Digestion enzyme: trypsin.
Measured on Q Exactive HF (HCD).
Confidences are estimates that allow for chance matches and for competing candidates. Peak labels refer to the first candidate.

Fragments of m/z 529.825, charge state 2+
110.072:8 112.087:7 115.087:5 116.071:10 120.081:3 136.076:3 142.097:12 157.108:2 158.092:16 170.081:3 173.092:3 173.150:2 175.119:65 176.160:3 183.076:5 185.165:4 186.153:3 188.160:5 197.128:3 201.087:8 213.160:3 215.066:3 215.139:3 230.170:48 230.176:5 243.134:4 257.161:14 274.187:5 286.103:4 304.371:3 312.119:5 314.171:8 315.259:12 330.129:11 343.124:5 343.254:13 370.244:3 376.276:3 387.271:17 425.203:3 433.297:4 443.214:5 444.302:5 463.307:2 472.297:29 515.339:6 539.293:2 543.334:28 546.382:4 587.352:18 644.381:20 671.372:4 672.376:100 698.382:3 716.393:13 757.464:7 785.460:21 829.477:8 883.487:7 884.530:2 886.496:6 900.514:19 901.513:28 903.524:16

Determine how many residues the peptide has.
The peptide is 7 residues long.

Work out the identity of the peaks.
ion	m/z
y1 +R	175.119
y2 +V	274.187
y3 +I	387.271
y5 +AE	587.352
y6 +E	716.393
b1 +(tmt)-I	343.254
b2 +E	472.297
b3 +A	543.334
b4 +E	672.376
b5 +I	785.460
b6 +V	884.530
y1-H2O	157.108
y1-NH3	158.092
y2-NH3	257.161
y3-NH3	370.244
y6-H2O	698.382
a1	315.259
a2	444.302
a3	515.339
a4	644.381
a5	757.464
internal EA-CO	173.092
internal EA-H2O	183.076
internal IV-CO	185.165
internal EA	201.087
internal IV	213.160
internal EI-CO	215.139
internal EI	243.134
internal EAE-H2O	312.119
internal AEI	314.171
internal EAE	330.129
internal EAEI	443.214
imm R-NH3	112.087
tag ion	230.170

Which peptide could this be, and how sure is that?
(tmt)-IEAEIVR
Certainty: confident, 99%